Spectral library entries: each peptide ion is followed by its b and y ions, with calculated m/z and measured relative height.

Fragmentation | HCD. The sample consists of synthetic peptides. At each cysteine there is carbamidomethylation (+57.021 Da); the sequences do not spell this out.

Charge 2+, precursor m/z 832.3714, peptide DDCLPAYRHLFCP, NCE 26
116.071 | 97 "y1"; 276.101 | 405 "y2"; 391.092 | 439 "b3"; 504.176 | 109 "b4"; 580.787 | 247 "y9^2"; 621.290 | 211 "b10^2"; 694.824 | 193 "b11^2"; 717.344 | 150 "y11^2"
774.840 | 1000 "b12^2"; 829.414 | 92 "y6"; 1160.567 | 764 "y9"

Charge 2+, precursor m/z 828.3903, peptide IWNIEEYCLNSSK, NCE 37
147.113 | 118 "y1"; 234.145 | 207 "y2"; 300.171 | 1000 "b2"; 321.177 | 341 "y3"; 414.214 | 555 "b3"; 435.220 | 494 "y4"; 527.298 | 29 "b4"; 548.304 | 343 "y5"
708.334 | 424 "y6"; 871.398 | 329 "y7"; 1000.440 | 301 "y8"; 1129.483 | 347 "y9"; 1242.567 | 119 "y10"; 1356.610 | 121 "y11"

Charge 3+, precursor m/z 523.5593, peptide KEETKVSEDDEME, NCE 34
148.060 | 1000 "y1"; 258.145 | 20 "b2"; 279.101 | 69 "y2"; 358.203 | 26 "b6^2"; 387.187 | 29 "b3"; 466.240 | 32 "b8^2"; 488.235 | 49 "b4"; 523.754 | 286 "b9^2"
581.267 | 188 "b10^2"; 616.330 | 31 "b5"; 645.788 | 131 "b11^2"; 711.309 | 13 "b12^2"; 715.398 | 27 "b6"; 802.430 | 17 "b7"; 931.473 | 21 "b8"; 1046.500 | 14 "b9"
1290.570 | 16 "b11"

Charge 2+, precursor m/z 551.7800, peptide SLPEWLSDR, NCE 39
175.119 | 350 "y1"; 201.123 | 71 "b2"; 290.146 | 28 "y2"; 338.674 | 4 "y5^2"; 377.178 | 219 "y3"; 451.722 | 118 "y7^2"; 490.262 | 306 "y4"; 613.298 | 4 "b5"
676.341 | 1000 "y5"; 805.384 | 571 "y6"; 902.437 | 561 "y7"

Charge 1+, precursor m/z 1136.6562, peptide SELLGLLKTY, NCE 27
217.082 | 51 "b2"; 283.129 | 36 "y2"; 330.166 | 209 "b3"; 411.224 | 356 "y3"; 443.250 | 115 "b4"; 500.271 | 493 "b5"; 524.308 | 329 "y4"; 613.356 | 979 "b6"
637.392 | 89 "y5"; 694.413 | 278 "y6"; 726.440 | 523 "b7"; 807.497 | 145 "y7"; 854.535 | 170 "b8"; 920.582 | 176 "y8"; 955.582 | 1000 "b9"

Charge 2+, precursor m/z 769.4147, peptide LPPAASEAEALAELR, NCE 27
175.119 | 10 "y1"; 211.144 | 219 "b2"; 288.203 | 33 "y2"; 308.197 | 20 "b3"; 379.234 | 36 "b4"; 417.246 | 14 "y3"; 450.271 | 63 "b5"; 488.283 | 24 "y4"
537.303 | 14 "b6"; 601.367 | 16 "y5"; 664.346 | 183 "y13^2"; 666.346 | 20 "b7"; 672.404 | 23 "y6"; 712.873 | 1000 "y14^2"; 737.383 | 15 "b8"; 801.446 | 23 "y7"
866.425 | 8 "b9"; 872.484 | 35 "y8"; 937.463 | 7 "b10"; 1001.526 | 22 "y9"; 1050.547 | 7 "b11"; 1088.558 | 60 "y10"; 1121.584 | 4 "b12"; 1159.595 | 39 "y11"
1230.632 | 19 "y12"; 1250.626 | 5 "b13"; 1327.685 | 285 "y13"; 1363.710 | 2 "b14"; 1424.738 | 4 "y14"

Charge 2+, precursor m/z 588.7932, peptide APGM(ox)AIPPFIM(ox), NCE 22
166.053 | 756 "y1"; 279.137 | 443 "y2"; 373.154 | 48 "b4"; 426.206 | 20 "y3"; 444.191 | 22 "b5"; 523.258 | 36 "y4"; 557.275 | 865 "b6"; 620.311 | 1000 "y5"
654.328 | 36 "b7"; 733.395 | 15 "y6"; 751.381 | 14 "b8"; 898.449 | 593 "b9"; 1011.533 | 634 "b10"